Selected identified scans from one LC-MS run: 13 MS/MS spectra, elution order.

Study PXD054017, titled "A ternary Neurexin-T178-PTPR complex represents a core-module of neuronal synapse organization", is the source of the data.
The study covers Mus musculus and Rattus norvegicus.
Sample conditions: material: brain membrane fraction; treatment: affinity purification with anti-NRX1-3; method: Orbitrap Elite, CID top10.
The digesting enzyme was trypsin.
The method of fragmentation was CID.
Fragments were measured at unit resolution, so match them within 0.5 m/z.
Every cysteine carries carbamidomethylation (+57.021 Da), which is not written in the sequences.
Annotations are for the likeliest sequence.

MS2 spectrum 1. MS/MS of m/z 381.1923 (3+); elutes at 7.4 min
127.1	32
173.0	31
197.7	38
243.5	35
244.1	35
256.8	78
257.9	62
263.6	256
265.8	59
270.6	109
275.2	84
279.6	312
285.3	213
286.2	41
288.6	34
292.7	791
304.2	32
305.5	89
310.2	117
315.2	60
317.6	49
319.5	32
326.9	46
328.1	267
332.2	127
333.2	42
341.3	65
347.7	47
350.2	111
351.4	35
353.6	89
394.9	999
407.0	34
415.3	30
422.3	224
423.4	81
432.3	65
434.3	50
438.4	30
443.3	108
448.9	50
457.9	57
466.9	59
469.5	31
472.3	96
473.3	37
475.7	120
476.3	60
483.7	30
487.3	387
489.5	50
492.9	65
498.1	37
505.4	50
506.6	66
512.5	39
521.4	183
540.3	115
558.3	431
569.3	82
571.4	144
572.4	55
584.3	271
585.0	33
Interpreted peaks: 270.6 (b6-H2O++) | 275.2 (y2) | 279.6 (b6++) | 292.7 (y5++) | 315.2 (b3) | 328.1 (b7++) | 350.2 (y6++) | 434.3 (b9++) | 443.3 (b5) | 487.3 (y4) | 540.3 (b6-H2O) | 558.3 (b6) | 584.3 (y5)
Proposed sequence: SRAGADPPDQK 99%
Calculated mass: 1140.5523 Da; Bond coverage: 5 of 10; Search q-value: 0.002; Precursor neutral mass: 1140.555 Da

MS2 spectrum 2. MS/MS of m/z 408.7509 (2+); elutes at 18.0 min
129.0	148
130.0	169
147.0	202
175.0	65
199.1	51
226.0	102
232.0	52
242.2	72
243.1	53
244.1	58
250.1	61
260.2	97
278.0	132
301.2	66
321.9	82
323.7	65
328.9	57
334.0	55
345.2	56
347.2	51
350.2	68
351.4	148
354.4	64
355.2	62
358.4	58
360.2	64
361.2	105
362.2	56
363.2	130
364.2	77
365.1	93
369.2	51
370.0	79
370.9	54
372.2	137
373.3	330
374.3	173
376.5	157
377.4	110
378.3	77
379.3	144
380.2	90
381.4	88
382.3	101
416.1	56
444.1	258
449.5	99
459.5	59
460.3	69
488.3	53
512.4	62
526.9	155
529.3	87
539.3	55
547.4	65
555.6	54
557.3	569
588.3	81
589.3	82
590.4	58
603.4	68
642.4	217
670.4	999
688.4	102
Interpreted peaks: 129.0 (a1 or y1-H2O) | 147.0 (y1) | 226.0 (b2-H2O) | 242.2 (y2-H2O) | 244.1 (b2) | 260.2 (y2) | 345.2 (a3) | 373.3 (y3) | 444.1 (b4 or y4) | 539.3 (b5-H2O) | 557.3 (b5) | 642.4 (y6-H2O or a6) | 670.4 (b6)
Proposed sequence: RSEALLK 95%
Calculated mass: 815.4865 Da; Bond coverage: 4 of 6; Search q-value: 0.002; Precursor neutral mass: 815.487 Da

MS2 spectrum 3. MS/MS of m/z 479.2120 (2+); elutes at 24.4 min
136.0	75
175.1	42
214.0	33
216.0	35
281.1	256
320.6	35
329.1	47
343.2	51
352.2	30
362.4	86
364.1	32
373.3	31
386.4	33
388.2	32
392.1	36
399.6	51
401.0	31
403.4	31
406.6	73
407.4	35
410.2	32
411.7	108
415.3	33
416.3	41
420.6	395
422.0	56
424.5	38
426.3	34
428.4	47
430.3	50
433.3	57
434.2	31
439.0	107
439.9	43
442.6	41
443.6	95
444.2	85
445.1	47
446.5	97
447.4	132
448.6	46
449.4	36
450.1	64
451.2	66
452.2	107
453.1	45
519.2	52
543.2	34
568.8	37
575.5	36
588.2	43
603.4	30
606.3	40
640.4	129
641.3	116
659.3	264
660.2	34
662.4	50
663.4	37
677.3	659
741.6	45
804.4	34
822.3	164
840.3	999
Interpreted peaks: 136.0 (imm(Y)) | 281.1 (y2) | 352.2 (y3) | 439.0 (y4) | 439.9 (y4 13C) | 519.2 (b5) | 588.2 (b6-H2O) | 606.3 (b6) | 641.3 (y6) | 659.3 (b7-H2O) | 677.3 (b7) | 822.3 (b8-H2O) | 840.3 (b8)
Proposed sequence: TQSSDSAYV 99%
Calculated mass: 956.4087 Da; Bond coverage: 5 of 8; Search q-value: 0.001; Precursor neutral mass: 956.409 Da

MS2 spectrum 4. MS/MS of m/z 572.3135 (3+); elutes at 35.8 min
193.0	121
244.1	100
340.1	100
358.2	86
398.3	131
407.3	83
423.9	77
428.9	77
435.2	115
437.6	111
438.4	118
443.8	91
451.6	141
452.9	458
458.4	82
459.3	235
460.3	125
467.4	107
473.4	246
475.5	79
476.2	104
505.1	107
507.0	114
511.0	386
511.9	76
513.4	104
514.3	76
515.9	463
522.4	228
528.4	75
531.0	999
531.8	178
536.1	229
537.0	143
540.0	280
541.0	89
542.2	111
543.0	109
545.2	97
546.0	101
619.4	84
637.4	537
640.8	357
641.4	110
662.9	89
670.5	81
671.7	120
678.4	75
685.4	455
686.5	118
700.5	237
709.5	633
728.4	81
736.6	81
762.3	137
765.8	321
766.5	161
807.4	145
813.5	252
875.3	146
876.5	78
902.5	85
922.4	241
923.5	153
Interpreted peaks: 244.1 (y2) | 358.2 (y3) | 407.3 (y7++ or a4) | 459.3 (y4) | 511.0 (y13+++) | 515.9 (b9++) | 531.0 (y9-H2O++) | 540.0 (y9++) | 619.4 (b6-H2O) | 637.4 (b6) | 640.8 (y11++) | 670.5 (b12-H2O++) | 685.4 (y6) | 686.5 (y6 13C) | 709.5 (y12++) | 736.6 (b13++) | 765.8 (y13++) | 813.5 (y7) | 902.5 (b8)
Proposed sequence: ALLHSDQHQLLTNPK 99%
Calculated mass: 1713.9162 Da; Bond coverage: 9 of 14; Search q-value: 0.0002; Precursor neutral mass: 1713.919 Da

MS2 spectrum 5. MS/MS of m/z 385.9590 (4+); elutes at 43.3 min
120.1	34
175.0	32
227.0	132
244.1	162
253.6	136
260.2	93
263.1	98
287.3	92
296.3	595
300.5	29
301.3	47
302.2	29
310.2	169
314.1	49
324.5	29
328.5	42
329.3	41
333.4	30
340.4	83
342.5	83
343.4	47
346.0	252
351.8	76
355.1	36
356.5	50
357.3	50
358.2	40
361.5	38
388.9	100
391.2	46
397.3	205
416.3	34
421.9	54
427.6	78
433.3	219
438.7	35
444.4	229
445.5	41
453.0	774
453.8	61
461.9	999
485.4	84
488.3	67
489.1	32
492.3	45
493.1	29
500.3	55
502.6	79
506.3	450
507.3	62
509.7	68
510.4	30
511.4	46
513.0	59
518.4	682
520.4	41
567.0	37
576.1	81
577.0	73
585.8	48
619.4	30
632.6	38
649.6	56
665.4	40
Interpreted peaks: 120.1 (imm(F)) | 227.0 (b2-NH3) | 244.1 (b2) | 253.6 (b4++) | 260.2 (y2) | 310.2 (b5++) | 346.0 (y8+++) | 391.2 (b3) | 397.3 (y6++) | 433.3 (y10+++) | 453.0 (y7-H2O++) | 461.9 (y7++) | 485.4 (y11+++ or y4-NH3) | 506.3 (b4) | 507.3 (b4 13C) | 518.4 (y8++) | 576.1 (y9++) | 619.4 (b5) | 665.4 (y5)
Proposed sequence: SRFDLEKYNQLK 99%
Calculated mass: 1539.8045 Da; Bond coverage: 7 of 11; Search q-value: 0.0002; Precursor neutral mass: 1539.807 Da

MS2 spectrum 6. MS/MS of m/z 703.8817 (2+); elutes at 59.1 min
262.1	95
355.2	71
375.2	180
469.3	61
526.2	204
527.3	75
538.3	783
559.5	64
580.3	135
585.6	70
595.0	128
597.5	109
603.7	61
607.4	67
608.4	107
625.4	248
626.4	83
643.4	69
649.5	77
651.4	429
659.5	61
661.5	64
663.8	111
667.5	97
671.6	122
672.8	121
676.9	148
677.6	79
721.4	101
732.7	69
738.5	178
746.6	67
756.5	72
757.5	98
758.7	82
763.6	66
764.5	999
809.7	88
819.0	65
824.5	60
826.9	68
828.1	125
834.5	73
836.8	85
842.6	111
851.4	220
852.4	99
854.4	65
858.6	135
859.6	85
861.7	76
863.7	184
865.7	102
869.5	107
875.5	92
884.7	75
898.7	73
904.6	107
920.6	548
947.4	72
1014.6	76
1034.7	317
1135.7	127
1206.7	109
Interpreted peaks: 262.1 (y2) | 355.2 (b4-H2O) | 375.2 (y3) | 469.3 (b5-H2O) | 526.2 (b6-H2O) | 538.3 (y4) | 559.5 (y10-H2O++) | 595.0 (y11-H2O++) | 625.4 (b7-H2O) | 643.4 (b7) | 651.4 (y5) | 738.5 (b8-H2O) | 746.6 (y6-H2O) | 756.5 (b8) | 764.5 (y6) | 863.7 (y7) | 869.5 (b9) | 920.6 (y8) | 1014.6 (b10-H2O) | 1034.7 (y9) | 1135.7 (y10) | 1206.7 (y11)
Proposed sequence: EAATNGVLLYLDK 99%
Calculated mass: 1405.7453 Da; Bond coverage: 10 of 12; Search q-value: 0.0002; Precursor neutral mass: 1405.749 Da

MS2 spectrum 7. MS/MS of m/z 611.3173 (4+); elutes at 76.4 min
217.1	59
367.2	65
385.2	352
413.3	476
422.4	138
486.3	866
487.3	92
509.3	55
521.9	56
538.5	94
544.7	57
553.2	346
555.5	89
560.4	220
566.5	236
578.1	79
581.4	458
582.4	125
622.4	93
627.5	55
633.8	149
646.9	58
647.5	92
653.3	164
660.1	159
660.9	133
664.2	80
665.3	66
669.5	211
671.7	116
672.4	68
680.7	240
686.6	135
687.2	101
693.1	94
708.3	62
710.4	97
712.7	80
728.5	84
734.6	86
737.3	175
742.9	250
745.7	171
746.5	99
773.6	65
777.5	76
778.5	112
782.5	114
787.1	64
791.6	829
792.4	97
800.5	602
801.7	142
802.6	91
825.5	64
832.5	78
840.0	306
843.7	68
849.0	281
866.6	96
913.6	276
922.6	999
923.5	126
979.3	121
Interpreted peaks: 367.2 (y3-H2O) | 385.2 (y3) | 422.4 (y7++) | 486.3 (y4) | 487.3 (y4 13C) | 509.3 (b5-NH3) | 553.2 (y9++ or y14-H2O+++) | 581.4 (y5-H2O) | 582.4 (y5-H2O 13C) | 622.4 (b6-NH3) | 669.5 (b12++) | 728.5 (y6-H2O) | 742.9 (b13++) | 791.6 (b14-H2O++) | 800.5 (b14++) | 825.5 (y7-H2O) | 840.0 (b15-H2O++) | 843.7 (y7) | 849.0 (b15++) | 913.6 (b16-H2O++) | 922.6 (b16++) | 979.3 (b17++)
Proposed sequence: QSPVNIETSHMIFDPFLTPLR 90%
Calculated mass: 2441.2413 Da; Bond coverage: 7 of 20; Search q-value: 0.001; Precursor neutral mass: 2441.240 Da

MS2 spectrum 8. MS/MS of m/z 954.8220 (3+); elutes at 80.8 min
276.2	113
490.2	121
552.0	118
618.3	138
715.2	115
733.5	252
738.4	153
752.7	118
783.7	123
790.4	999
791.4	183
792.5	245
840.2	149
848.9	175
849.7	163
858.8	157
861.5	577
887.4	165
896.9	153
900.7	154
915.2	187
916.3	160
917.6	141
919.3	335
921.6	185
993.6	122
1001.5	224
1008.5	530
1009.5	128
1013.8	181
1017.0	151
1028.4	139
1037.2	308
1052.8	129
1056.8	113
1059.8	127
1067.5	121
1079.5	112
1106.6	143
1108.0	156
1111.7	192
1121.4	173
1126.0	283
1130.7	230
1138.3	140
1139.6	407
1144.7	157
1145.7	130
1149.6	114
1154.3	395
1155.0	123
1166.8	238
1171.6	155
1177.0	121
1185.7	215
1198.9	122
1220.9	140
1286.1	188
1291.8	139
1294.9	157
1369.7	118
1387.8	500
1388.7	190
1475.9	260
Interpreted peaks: 276.2 (y2) | 618.3 (y5) | 733.5 (y6) | 738.4 (y14++) | 783.7 (b14-H2O++) | 790.4 (y7) | 791.4 (y7 13C) | 792.5 (b14++) | 840.2 (b15-H2O++) | 861.5 (y8) | 917.6 (b8) | 919.3 (b17-H2O++) | 1001.5 (b18++) | 1008.5 (y9) | 1009.5 (y9 13C) | 1037.2 (b19++) | 1056.8 (b20-H2O++) | 1079.5 (y10) | 1138.3 (y21-H2O++) | 1144.7 (b10) | 1145.7 (b10 13C) | 1149.6 (y11-NH3) | 1166.8 (y11) | 1369.7 (b12-H2O) | 1387.8 (b12) | 1388.7 (b12 13C) | 1475.9 (y14)
Proposed sequence: QTIQVSLM[Oxidation]LNGWPVISAFAGDQDVTR 90%
Calculated mass: 2861.4382 Da; Bond coverage: 12 of 25; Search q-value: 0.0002; Precursor neutral mass: 2861.444 Da

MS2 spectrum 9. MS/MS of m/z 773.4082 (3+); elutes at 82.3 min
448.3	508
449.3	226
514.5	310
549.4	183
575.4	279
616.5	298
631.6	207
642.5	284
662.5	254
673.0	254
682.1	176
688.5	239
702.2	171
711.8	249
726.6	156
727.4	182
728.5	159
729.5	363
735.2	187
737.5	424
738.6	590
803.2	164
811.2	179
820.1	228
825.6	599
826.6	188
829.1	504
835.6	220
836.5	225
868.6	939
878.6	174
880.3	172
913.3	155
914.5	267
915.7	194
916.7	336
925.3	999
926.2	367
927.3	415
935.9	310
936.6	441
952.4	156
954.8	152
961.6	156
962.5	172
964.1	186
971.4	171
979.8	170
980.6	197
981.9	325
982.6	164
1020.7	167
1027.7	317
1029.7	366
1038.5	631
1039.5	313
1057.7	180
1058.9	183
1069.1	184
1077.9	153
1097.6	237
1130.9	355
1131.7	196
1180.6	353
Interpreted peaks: 448.3 (y4) | 514.5 (b10++) | 549.4 (y5) | 575.4 (b6-H2O) | 631.6 (b12++) | 662.5 (y6) | 682.1 (b13++) | 738.6 (y13++) | 820.1 (b15-H2O++) | 825.6 (y7) | 826.6 (y7 13C) | 829.1 (b15++) | 914.5 (b9) | 935.9 (b17++) | 979.8 (b18++) | 1027.7 (b10) | 1057.7 (y9)
Proposed sequence: HAALSIYSALYATMYITSTIK 99%
Calculated mass: 2317.2028 Da; Bond coverage: 10 of 20; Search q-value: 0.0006; Precursor neutral mass: 2317.203 Da

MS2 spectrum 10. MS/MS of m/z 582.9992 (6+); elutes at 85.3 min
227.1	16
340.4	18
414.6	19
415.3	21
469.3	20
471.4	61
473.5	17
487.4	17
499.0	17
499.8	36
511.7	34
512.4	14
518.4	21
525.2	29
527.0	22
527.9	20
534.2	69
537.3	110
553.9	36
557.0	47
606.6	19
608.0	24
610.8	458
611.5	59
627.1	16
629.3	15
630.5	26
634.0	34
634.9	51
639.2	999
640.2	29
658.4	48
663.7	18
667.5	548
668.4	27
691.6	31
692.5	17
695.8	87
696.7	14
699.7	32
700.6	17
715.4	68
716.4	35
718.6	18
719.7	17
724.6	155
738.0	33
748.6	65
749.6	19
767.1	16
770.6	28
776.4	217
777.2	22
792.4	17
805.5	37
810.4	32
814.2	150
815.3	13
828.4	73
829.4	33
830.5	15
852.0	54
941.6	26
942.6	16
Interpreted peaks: 715.4 (b8) | 716.4 (b8 13C) | 776.4 (y19+++) | 810.4 (b9-H2O) | 814.2 (y20+++) | 828.4 (b9) | 829.4 (b9 13C) | 941.6 (b10) | 942.6 (b10 13C)
Proposed sequence: VAASTGIDLLLLDDFKLVINDLTYHVRPPKR 90%
Calculated mass: 3491.9504 Da; Bond coverage: 5 of 30; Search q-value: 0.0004; Precursor neutral mass: 3491.952 Da

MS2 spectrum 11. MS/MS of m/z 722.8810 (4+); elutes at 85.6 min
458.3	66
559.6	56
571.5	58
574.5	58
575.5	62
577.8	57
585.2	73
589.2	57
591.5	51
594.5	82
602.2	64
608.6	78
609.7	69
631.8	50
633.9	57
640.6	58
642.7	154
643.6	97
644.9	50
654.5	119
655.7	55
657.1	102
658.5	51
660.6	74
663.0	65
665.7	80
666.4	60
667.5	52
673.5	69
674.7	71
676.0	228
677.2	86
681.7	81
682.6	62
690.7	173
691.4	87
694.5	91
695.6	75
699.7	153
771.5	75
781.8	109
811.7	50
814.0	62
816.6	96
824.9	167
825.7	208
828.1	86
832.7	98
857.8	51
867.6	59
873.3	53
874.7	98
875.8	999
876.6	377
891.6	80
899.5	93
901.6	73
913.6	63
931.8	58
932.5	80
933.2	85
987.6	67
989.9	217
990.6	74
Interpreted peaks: 571.5 (y5) | 591.5 (b6) | 642.7 (y6) | 691.4 (b14++) | 816.6 (y8) | 828.1 (b16++)
Proposed sequence: SEAAMTVLSGHVVVCIFGDVSSALIGLR 99%
Calculated mass: 2887.4936 Da; Bond coverage: 6 of 27; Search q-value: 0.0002; Precursor neutral mass: 2887.495 Da

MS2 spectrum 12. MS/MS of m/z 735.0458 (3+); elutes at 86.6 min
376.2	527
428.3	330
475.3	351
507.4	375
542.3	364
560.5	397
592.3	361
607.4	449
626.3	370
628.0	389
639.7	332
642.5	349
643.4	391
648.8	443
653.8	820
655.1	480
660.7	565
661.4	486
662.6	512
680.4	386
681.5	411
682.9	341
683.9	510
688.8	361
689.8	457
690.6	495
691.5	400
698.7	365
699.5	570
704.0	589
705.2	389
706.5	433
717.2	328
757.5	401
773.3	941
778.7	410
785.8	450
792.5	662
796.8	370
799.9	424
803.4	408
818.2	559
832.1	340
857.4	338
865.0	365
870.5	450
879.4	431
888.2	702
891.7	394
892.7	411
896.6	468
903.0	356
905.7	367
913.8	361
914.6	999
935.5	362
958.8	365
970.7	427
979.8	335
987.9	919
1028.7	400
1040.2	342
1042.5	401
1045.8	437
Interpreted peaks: 376.2 (y3) | 475.3 (y4) | 706.5 (b13++) | 792.5 (y7) | 865.0 (b16++) | 879.4 (y8) | 914.6 (b17++) | 987.9 (b18++)
Proposed sequence: GNLLGGWQYSTFSGFLVFPL 90%
Calculated mass: 2202.1150 Da; Bond coverage: 5 of 19; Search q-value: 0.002; Precursor neutral mass: 2202.116 Da

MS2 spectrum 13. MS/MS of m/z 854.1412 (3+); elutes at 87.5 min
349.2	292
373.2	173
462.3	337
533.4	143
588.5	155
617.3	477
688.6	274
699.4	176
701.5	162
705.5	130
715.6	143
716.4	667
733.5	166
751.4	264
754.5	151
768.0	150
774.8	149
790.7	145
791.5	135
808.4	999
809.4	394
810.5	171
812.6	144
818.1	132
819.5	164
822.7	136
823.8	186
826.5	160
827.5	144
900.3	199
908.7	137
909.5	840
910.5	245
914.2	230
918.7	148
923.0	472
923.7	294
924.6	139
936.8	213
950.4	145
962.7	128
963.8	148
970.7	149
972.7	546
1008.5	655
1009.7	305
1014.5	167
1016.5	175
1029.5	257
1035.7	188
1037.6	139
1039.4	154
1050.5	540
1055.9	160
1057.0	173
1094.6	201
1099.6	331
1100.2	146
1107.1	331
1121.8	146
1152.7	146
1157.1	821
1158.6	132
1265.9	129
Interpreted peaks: 349.2 (y3) | 373.2 (b3) | 462.3 (y4) | 533.4 (y5) | 617.3 (b5) | 699.4 (b6-NH3) | 716.4 (b6) | 751.4 (y7) | 768.0 (b14-H2O++) | 808.4 (y8) | 809.4 (y8 13C) | 818.1 (y16++) | 826.5 (b15++) | 909.5 (y9) | 910.5 (y9 13C) | 923.0 (y18++) | 972.7 (y19++) | 1008.5 (y10) | 1009.7 (y10 13C) | 1050.5 (b20++) | 1094.6 (y21++) | 1107.1 (b21++) | 1121.8 (y11) | 1152.7 (b10) | 1158.6 (y22++) | 1265.9 (b11)
Proposed sequence: MLQMLVLPLIISSLVTGM[Oxidation]AALDSK 99%
Calculated mass: 2559.4090 Da; Bond coverage: 15 of 23; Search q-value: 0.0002; Precursor neutral mass: 2559.402 Da